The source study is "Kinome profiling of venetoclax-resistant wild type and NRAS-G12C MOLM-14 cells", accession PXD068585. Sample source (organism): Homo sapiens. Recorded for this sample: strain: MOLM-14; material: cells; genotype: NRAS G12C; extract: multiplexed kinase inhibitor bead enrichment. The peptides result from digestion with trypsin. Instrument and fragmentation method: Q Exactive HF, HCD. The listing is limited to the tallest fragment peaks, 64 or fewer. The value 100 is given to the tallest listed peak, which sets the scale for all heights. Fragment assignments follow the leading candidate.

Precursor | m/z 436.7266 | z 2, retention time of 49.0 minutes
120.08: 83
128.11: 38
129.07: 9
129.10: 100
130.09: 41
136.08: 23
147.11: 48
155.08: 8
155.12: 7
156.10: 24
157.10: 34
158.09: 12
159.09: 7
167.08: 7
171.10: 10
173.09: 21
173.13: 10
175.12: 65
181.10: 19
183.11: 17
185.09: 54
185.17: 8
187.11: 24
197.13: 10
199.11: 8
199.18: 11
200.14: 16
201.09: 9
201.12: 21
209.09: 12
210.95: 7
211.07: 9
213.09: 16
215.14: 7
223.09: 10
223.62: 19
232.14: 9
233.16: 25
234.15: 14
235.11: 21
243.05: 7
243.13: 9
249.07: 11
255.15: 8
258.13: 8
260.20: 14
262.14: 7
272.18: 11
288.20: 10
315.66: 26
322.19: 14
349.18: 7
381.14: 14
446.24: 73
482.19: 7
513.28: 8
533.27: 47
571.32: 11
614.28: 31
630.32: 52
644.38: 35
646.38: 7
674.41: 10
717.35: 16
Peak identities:
128.11 a1
156.10 b1
158.09 y1-NH3
175.12 y1
215.14 a2
223.62 y4^2
243.13 b2
258.13 y5-H2O^2
315.66 y6^2
349.18 y3
446.24 y4
533.27 y5
630.32 y6
717.35 y7
Call: [+42.0106]-LSPSPSSR - fairly high, 90%
Modifications: acetylation on the N-terminus
Formula: C36H61N11O14
Error: -1.5 ppm
Intensity explained: 30%
Cleavages seen: 6 of 7
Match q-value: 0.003
Precursor neutral mass: 871.439 Da